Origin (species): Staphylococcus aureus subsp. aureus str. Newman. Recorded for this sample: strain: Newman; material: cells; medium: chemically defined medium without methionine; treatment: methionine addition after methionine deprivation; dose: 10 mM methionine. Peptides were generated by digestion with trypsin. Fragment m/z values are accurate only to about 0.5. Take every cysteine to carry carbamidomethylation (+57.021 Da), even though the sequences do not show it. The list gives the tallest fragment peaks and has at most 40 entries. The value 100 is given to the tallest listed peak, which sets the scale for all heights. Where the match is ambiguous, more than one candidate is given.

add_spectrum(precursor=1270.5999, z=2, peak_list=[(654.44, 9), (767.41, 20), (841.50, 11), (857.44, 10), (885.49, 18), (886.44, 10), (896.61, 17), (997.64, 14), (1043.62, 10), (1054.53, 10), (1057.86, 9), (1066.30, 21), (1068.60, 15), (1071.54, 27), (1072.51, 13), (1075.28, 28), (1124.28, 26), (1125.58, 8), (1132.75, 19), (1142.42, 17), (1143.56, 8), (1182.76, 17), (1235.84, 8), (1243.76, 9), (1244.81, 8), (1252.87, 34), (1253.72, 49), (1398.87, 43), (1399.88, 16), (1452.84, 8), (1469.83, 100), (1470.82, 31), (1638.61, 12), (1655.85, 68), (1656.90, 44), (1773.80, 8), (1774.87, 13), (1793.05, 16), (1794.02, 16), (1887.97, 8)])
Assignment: FEDELNHWAESNATELLNEIR(+10.01), 0.99
Calculated monoisotopic mass: 2539.1855 Da | Precursor mass error: -0.1 ppm | Explained intensity: 79% | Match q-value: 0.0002 | Source protein: ATP synthase subunit alpha (atpA, A6QIU9) | Residues: 456-476 | Taxon: Staphylococcus aureus | Stretches of unproven order: F1-E2, E4-N6, E10-S11, L17-R21
Explained peaks: {"y5": 654.44, "y6": 767.41, "a7": 857.44, "b7": 885.49, "b7 13C": 886.44, "y7": 896.61, "y8": 997.64, "a8": 1043.62, "b8-NH3": 1054.53, "y18-H2O++": 1066.30, "y9": 1068.60, "b8": 1071.54, "b8 13C": 1072.51, "y18++": 1075.28, "b9-NH3": 1125.58, "y19++": 1132.75, "b9": 1142.42, "b9 13C": 1143.56, "y10": 1182.76, "y12": 1398.87, "y12 13C": 1399.88, "y13-NH3": 1452.84, "y13": 1469.83, "y13 13C": 1470.82, "y14": 1655.85, "y14 13C": 1656.90, "b15": 1773.80, "y15-H2O": 1774.87, "y15": 1793.05, "y15 13C": 1794.02}